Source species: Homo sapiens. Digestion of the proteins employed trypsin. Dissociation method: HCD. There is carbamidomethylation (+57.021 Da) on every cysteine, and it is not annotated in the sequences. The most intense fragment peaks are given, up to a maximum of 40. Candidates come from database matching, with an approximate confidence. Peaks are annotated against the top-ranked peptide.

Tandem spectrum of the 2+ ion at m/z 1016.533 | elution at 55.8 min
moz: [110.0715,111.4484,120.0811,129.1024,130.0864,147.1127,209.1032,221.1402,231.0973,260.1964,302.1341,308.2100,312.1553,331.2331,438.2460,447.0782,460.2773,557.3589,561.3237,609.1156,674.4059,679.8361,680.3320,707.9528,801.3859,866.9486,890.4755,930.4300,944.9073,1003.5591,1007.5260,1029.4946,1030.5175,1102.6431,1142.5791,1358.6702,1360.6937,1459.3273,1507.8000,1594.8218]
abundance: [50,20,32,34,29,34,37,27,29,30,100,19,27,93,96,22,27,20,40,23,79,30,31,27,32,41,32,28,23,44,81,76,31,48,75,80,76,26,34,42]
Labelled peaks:
m/z 147.1127: y1
m/z 260.1964: y2
m/z 331.2331: y3
m/z 460.2773: y4
m/z 561.3237: y5
m/z 674.4059: y6
m/z 890.4755: y8
m/z 1003.5591: y9
m/z 1102.6431: y10
m/z 1507.8000: y13
m/z 1594.8218: y14
m/z 438.2460: b4
m/z 801.3859: b7
m/z 930.4300: b8
m/z 1029.4946: b9
m/z 1142.5791: b10
m/z 1358.6702: b12
m/z 679.8361: b12^2
m/z 129.1024: y1-18
m/z 130.0864: y1-17
m/z 1007.5260: parent-18^2
m/z 209.1032: int AH
m/z 231.0973: int TE
m/z 302.1341: int TEA
m/z 110.0715: immonium H
m/z 120.0811: immonium F
m/z 680.3320: b12^2 13C
Candidates:
* KTAHSFEQ[Deamidated]VLTDITEAIK, secure, 99%
Formula: C90H146N22O31 | Theoretical neutral mass: 2031.0524 Da | Neutral mass: 2031.051 Da | Order taken from the database: K1-H4, F6-E7, T11-D12